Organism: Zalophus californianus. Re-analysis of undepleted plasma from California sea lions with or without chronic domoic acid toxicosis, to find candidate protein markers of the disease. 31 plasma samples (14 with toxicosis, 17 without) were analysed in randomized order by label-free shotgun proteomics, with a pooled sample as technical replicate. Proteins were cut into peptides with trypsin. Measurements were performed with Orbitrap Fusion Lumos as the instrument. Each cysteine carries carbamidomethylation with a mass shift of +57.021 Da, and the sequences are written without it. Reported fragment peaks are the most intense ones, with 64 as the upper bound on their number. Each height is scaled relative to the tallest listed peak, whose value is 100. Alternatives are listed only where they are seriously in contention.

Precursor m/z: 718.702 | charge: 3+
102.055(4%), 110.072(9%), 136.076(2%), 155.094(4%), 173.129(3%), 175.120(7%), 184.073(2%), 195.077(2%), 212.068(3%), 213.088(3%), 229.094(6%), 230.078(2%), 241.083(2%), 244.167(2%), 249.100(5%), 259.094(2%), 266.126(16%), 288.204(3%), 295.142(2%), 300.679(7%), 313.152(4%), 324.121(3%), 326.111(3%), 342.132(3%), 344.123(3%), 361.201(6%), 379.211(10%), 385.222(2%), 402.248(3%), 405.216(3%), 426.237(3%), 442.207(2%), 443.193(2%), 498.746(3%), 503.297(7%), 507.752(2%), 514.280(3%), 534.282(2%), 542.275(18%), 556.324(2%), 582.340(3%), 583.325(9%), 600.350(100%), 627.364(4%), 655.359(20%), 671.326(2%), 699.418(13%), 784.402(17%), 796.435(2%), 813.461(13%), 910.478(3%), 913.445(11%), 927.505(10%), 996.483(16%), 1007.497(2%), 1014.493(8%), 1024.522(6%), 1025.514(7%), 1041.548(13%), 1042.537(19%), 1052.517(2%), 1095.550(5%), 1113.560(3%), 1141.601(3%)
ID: HQLYIEETVNNNVPTNLR (0.99)
Elemental formula: C93H148N28O31; Monoisotopic mass: 2153.0865 Da; Explained intensity: 84%; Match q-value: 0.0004; From protein: Fibrinogen beta chain (FGB, A0A6J2DE39); Protein positions: 172-189; Species: Zalophus californianus; Order not fixed by the main ion series: H1-Q2
Identified fragments:
y5: 600.35
b5: 655.36
b4: 542.28
b6: 784.40
b2: 266.13
b8-H2O: 996.48
y6: 699.42
y9: 1041.55
y7: 813.46
b7: 913.45
y8: 927.51
b3: 379.21
imm(H): 110.07
y5-NH3: 583.33
b8: 1014.49
y1: 175.12
y4: 503.30
y5²⁺: 300.68
y9-NH3: 1024.52
b3-H2O: 361.20
int(NN): 229.09
b9-H2O: 1095.55
b2-NH3: 249.10
imm(E): 102.06
int(PTN): 313.15
a5: 627.36
a4: 514.28
y5-H2O: 582.34
b9: 1113.56
b8-H2O²⁺: 498.75
y3: 402.25
y2: 288.20
y8-NH3: 910.48
int(PTNL): 426.24
int(QLY): 405.22
y3-NH3: 385.22
int(EE-H2O): 241.08
int(EE): 259.09
imm(Y): 136.08
y7-NH3: 796.44
int(VNNN): 442.21
b11²⁺: 671.33
int(PTN-H2O): 295.14
b8²⁺: 507.75